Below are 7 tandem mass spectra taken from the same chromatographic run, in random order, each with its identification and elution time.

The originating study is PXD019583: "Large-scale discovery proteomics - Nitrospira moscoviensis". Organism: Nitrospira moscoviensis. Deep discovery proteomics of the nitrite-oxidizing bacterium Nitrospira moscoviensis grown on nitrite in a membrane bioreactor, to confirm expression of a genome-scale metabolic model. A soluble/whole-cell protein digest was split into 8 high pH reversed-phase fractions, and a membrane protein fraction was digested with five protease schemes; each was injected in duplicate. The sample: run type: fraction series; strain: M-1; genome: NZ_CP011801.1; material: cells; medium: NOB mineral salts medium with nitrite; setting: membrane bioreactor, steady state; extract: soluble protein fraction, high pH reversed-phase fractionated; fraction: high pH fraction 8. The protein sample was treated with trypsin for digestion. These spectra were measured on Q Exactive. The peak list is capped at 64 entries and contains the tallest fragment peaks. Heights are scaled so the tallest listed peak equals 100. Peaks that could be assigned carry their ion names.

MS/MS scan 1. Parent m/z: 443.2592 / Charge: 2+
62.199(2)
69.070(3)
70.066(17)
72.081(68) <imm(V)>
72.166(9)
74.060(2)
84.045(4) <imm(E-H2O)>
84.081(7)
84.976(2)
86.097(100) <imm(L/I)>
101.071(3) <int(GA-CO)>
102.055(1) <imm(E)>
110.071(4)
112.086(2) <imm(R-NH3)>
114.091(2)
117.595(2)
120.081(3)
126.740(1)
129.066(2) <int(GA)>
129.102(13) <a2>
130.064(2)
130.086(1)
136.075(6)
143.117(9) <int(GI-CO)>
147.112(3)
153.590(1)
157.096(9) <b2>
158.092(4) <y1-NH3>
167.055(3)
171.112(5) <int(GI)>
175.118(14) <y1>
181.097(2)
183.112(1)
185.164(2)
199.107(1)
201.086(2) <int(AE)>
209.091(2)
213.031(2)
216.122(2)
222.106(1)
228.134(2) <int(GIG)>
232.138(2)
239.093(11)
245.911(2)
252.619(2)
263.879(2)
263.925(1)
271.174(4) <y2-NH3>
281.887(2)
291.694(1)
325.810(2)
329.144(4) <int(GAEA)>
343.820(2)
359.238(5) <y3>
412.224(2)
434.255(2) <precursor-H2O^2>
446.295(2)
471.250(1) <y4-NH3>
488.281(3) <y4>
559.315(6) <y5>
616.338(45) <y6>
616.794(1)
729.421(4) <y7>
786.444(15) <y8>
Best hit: VGIGAEAIR (almost certain)
Recorded at 30.8 min

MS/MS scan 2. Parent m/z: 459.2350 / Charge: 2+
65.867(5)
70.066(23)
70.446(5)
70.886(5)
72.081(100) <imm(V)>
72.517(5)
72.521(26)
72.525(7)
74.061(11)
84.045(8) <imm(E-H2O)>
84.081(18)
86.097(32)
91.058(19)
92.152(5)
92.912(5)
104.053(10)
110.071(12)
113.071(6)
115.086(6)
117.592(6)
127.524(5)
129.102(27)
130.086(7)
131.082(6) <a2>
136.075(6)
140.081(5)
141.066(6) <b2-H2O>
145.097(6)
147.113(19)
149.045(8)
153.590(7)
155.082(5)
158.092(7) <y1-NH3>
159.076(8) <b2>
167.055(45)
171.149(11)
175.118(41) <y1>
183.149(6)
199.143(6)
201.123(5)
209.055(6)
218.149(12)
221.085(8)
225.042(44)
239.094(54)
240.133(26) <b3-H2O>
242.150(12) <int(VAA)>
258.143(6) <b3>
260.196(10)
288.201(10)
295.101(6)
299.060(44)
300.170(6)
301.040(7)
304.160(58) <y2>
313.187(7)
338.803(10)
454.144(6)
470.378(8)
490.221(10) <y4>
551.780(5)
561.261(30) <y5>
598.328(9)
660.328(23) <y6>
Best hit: ASVVAADER (almost certain)
Recorded at 10.9 min

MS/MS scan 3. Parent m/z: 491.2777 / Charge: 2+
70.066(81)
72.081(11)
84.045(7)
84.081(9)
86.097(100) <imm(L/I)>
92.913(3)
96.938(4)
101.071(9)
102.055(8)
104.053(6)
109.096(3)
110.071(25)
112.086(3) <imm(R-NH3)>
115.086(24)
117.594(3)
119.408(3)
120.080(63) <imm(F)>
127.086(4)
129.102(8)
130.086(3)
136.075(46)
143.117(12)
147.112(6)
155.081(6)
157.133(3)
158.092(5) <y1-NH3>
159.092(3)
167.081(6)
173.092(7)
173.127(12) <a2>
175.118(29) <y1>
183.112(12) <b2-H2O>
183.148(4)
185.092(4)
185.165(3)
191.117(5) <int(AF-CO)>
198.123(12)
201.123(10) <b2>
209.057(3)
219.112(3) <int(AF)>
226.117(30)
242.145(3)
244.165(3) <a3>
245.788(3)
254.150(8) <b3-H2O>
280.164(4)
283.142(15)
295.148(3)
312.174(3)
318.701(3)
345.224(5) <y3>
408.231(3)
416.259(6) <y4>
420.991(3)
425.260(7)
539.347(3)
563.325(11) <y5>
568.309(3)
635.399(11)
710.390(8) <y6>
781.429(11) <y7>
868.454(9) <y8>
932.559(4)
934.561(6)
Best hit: LSAFFAGIR (almost certain)
Recorded at 62.1 min

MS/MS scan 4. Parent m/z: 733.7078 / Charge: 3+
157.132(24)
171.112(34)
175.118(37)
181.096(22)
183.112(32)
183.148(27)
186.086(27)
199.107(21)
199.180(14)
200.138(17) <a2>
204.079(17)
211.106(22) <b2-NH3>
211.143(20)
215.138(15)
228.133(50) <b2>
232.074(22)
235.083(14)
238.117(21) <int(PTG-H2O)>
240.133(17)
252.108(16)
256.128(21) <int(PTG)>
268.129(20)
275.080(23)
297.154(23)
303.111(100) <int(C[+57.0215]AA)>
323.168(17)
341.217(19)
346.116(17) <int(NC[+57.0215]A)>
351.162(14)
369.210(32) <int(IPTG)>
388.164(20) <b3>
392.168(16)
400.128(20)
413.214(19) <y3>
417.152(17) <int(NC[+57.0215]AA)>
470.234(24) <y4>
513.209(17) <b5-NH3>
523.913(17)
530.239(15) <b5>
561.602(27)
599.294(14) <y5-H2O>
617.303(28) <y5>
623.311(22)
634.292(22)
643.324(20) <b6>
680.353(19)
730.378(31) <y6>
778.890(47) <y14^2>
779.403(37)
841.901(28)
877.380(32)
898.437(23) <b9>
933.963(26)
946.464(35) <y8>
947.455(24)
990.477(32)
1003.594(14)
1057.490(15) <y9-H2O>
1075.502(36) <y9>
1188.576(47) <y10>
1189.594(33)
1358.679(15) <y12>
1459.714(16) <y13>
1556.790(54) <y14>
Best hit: LNC[+57.0215]AAIPTGLLESELFGHEK (almost certain)
Recorded at 88.6 min

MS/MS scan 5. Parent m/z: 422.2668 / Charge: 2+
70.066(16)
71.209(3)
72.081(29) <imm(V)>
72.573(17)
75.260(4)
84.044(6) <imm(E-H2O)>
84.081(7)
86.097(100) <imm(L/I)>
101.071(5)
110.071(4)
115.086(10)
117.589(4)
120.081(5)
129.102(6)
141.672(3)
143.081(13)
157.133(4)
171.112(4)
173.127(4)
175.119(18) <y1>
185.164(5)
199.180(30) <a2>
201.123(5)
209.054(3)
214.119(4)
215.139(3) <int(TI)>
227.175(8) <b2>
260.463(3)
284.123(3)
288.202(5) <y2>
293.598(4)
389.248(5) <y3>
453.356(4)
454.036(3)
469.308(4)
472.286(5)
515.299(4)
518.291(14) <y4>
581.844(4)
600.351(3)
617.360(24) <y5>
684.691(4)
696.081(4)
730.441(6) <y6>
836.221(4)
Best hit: ILVETIR (almost certain)
Recorded at 35.3 min

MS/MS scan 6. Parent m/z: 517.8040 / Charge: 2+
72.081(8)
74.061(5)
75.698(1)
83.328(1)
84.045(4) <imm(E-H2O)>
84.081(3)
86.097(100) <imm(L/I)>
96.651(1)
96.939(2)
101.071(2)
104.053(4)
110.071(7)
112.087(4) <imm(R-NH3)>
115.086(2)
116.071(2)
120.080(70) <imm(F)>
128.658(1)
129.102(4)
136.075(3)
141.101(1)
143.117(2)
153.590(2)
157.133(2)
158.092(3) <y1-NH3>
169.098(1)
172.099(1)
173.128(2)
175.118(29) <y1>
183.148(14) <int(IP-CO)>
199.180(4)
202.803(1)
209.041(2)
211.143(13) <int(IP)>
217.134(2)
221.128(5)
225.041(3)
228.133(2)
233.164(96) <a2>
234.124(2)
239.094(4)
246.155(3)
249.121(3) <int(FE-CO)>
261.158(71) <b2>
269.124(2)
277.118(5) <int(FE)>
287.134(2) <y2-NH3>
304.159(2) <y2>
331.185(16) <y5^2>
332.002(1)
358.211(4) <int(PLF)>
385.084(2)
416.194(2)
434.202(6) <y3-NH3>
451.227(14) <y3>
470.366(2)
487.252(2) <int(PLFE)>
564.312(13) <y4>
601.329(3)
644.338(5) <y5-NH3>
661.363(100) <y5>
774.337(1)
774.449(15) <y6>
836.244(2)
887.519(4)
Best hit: FLIPLFER (almost certain)
Recorded at 85.1 min

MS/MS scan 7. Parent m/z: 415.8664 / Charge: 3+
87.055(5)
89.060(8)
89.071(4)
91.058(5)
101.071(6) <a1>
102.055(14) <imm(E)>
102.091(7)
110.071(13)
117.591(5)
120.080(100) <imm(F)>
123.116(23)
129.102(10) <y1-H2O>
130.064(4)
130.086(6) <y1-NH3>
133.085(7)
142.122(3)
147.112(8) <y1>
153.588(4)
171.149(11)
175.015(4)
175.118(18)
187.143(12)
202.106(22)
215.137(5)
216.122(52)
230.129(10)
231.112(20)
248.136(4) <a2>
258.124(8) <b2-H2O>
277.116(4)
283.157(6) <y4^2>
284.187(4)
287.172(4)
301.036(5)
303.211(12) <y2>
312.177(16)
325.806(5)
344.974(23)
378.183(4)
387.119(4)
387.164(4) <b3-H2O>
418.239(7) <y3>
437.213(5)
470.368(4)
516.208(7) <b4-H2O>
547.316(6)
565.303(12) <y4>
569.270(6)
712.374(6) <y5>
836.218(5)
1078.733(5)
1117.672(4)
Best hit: QFEEFFDRK (almost certain)
Recorded at 47.8 min